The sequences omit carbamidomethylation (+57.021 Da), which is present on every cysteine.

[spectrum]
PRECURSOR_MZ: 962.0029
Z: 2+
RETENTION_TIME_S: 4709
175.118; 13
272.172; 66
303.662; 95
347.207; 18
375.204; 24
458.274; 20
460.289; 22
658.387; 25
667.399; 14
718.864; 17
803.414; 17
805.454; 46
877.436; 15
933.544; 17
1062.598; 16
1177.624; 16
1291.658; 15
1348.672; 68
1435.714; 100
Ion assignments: {"y1": 175.118, "y2": 272.172, "a4": 347.207, "b4": 375.204, "y4": 458.274, "y6": 658.387, "y15++": 803.414, "y7": 805.454, "y8": 933.544, "y9": 1062.598, "y10": 1177.624, "y11": 1291.658, "y12": 1348.672, "y13": 1435.714}
Sequence: LGFGLSGNDEKFTVSVPR (0.99)
Formula: C86H135N23O27
Precursor error: +0.8 ppm
Share of listed intensity explained: 74%
Protein: Phenylalanine--tRNA ligase beta subunit (pheT, Q8CWX2)
Location: 438-455
Observed mass: 1921.991 Da
Order taken from the database: L1-F3, T13-V14, S15-V16

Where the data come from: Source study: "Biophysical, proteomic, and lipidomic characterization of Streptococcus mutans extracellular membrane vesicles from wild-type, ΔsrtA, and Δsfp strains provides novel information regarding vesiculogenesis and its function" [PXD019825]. organism=Streptococcus mutans serotype C. The sample: material: cytoplasmic membrane; medium: Terleckyj defined medium; genotype: wild type. Digestion of the proteins employed trypsin. Instrument for these spectra: Q Exactive HF.